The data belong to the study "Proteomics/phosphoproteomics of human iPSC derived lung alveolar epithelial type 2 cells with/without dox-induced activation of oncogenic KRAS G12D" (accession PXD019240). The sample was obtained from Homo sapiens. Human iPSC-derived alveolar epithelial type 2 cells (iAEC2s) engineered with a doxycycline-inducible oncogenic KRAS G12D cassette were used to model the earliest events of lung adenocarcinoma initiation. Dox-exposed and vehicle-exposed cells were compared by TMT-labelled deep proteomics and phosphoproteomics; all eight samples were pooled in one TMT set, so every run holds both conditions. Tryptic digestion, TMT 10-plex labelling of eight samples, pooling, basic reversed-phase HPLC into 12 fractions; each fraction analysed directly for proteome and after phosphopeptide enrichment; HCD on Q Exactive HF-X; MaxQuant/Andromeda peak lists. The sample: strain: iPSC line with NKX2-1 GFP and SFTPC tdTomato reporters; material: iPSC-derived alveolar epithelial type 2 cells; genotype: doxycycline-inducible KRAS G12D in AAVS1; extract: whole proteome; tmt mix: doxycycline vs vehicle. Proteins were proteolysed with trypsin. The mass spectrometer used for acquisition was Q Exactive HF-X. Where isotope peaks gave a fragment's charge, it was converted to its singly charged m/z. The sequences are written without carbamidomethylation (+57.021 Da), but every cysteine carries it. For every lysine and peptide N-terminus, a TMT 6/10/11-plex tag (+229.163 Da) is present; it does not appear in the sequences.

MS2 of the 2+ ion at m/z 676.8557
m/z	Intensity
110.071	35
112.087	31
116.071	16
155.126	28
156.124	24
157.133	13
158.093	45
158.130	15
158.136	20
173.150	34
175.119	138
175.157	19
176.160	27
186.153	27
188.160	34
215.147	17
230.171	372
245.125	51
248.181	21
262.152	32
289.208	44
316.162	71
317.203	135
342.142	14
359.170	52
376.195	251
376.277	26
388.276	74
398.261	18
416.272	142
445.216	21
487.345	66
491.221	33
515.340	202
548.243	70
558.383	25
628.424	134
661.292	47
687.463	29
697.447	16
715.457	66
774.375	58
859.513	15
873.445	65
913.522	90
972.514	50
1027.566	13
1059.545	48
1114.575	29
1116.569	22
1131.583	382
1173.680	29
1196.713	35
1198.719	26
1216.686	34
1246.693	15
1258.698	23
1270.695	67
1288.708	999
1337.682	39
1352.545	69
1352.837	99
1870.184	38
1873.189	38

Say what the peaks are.
112.09 imm. R-NH3 | 158.09 y(1)-NH3 | 175.12 y(1) | 230.17 intact tag | 245.13 y(2)-NH3 | 262.15 y(2) | 289.21 a(1) | 317.20 b(1) | 359.17 y(3)-NH3 | 376.20 y(3) | 388.28 a(2) | 398.26 b(2)-H2O | 416.27 b(2) | 487.35 a(3) | 491.22 y(4) | 515.34 b(3) | 628.42 b(4) | 661.29 y(6)-CH4SO | 687.46 a(5) | 697.45 b(5)-H2O | 715.46 b(5) | 774.38 y(7)-CH4SO | 873.45 y(8)-CH4SO | 913.52 b(7)-CH4SO | 972.51 y(9)-CH4SO | 1027.57 b(8)-CH4SO

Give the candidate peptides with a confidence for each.
SVVLSM(+15.99)DNSR 0.99

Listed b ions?
b1, b2, b3, b4 and b5.

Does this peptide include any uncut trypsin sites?
No.